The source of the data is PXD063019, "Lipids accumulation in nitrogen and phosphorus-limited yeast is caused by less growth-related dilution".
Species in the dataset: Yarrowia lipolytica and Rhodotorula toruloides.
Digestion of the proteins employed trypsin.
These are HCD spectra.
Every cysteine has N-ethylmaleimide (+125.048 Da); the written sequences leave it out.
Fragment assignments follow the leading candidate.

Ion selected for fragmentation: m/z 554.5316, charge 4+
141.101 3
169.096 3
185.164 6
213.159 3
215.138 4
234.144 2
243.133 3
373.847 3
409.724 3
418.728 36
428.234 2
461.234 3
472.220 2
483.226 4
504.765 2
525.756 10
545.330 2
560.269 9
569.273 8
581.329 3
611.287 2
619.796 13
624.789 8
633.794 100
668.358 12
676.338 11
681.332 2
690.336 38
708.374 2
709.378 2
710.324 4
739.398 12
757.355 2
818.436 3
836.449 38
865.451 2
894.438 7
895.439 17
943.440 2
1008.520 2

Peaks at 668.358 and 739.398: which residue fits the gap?
The two peaks differ by 71.040; this matches alanine (A), residue mass 71.037.

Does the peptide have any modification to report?
No, there is none to report.

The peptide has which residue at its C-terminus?
Lysine, K.

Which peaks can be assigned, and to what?
234.144 y2; 581.329 y5; 668.358 y6; 739.398 y7; 836.449 y8; 418.728 y8(2+); 894.438 y16(2+); 428.234 b3; 461.234 b7(2+); 525.756 b8(2+); 569.273 b9(2+); 633.794 b10(2+); 690.336 b11(2+); 818.436 y8-H2O; 409.724 y8-H2O(2+); 943.440 y17-NH3(2+); 560.269 b9-H2O(2+); 624.789 b10-H2O(2+); 681.332 b11-H2O(2+); 141.101 PA-CO internal; 169.096 PA internal; 215.138 EL-CO internal; 243.133 EL internal

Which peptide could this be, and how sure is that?
1) RRDHELNESELPASSFLSK (99%)

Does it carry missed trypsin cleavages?
The peptide has 2, after R1 and R2.